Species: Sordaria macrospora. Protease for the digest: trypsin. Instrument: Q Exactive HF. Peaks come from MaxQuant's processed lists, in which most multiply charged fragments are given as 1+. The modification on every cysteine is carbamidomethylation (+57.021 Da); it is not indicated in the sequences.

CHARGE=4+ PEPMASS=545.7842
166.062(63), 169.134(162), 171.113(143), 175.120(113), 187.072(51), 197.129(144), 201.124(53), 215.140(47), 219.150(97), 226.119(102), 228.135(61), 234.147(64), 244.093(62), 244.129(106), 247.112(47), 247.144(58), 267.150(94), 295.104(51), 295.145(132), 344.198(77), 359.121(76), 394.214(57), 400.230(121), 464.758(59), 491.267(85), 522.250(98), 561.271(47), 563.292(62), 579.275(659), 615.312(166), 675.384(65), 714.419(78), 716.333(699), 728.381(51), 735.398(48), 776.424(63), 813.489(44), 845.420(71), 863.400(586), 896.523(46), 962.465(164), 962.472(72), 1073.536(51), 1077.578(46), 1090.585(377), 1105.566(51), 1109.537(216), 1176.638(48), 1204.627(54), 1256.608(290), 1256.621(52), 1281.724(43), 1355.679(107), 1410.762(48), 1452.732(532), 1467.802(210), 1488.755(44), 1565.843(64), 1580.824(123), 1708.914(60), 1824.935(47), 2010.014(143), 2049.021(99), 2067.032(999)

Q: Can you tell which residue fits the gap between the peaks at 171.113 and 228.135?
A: The gap amounts to 57.022; the matching residue is glycine (G) at residue mass 57.021.

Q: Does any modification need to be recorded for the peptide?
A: Modifications to report: none.

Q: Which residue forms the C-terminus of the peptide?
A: Lysine (K)

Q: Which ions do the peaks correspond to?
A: 2067.032 (y20) | 716.333 (y8) | 579.275 (y7) | 863.400 (y9) | 1452.732 (y14) | 1256.608 (y12) | 1109.537 (y11) | 169.134 (internal PV-CO) | 197.129 (internal PV) | 2010.014 (y19) | 171.113 (b2) | 295.145 (internal FF) | 1580.824 (y15) | 1355.679 (y13) | 244.129 (internal DK) | 2049.021 (y20-H2O) | 522.250 (y6) | 219.150 (internal VF-CO) | 267.150 (internal FF-CO) | 491.267 (internal PVFF) | 344.198 (internal PVF) | 359.121 (internal GGED) | 962.472 (y10) | 234.147 (y2) | 244.093 (internal GGE) | 228.135 (b3) | 1708.914 (y16) | 247.144 (internal VF) | 394.214 (internal VFF) | 187.072 (internal GE) | 561.271 (y7-H2O)

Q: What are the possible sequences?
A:
1. LGGEDKKPVFFVFHGGSGSSK 99%

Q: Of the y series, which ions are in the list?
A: y2, y6, y7, y8, y9, y10, y11, y12, y13, y14, y15, y16, y19 and y20.